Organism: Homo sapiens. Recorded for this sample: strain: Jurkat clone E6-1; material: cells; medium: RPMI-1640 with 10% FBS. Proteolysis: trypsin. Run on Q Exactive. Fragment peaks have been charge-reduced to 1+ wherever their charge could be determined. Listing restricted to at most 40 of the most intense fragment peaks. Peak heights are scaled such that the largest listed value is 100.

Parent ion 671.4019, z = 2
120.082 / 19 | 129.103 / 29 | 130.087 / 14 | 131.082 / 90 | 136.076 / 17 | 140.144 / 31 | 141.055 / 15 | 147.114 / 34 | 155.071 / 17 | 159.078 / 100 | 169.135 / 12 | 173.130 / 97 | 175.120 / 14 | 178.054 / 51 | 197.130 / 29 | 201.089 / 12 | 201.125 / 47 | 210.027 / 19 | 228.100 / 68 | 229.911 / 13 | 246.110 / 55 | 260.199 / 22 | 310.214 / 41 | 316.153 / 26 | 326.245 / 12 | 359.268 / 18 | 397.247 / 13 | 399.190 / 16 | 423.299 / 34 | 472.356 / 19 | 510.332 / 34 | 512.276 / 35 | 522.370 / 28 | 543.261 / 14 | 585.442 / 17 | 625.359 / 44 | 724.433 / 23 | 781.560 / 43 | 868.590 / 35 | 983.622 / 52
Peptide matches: {"SASLDSPVLLVIK": "secure"}
PTMs: none
Matched intensity: 73%
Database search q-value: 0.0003
From protein: Nuclear receptor coactivator 7 (NCOA7, Q8NI08)
Residues: 824-836
Taxon: Homo sapiens
Peak identities:
y1-H2O	129.103
y1-NH3	130.087
a2	131.082
y1	147.114
b2	159.078
PV-CO internal	169.135
SL-CO internal	173.130
PV internal	197.130
SL internal	201.125
b3-H2O	228.100
b3	246.110
y2	260.199
PVL internal	310.214
SLD internal	316.153
VLL internal	326.245
y3	359.268
SPVL internal	397.247
DSPV internal	399.190
PVLL internal	423.299
y4	472.356
PVLLV internal	522.370
y5	585.442
y7	781.560
y8	868.590
y9	983.622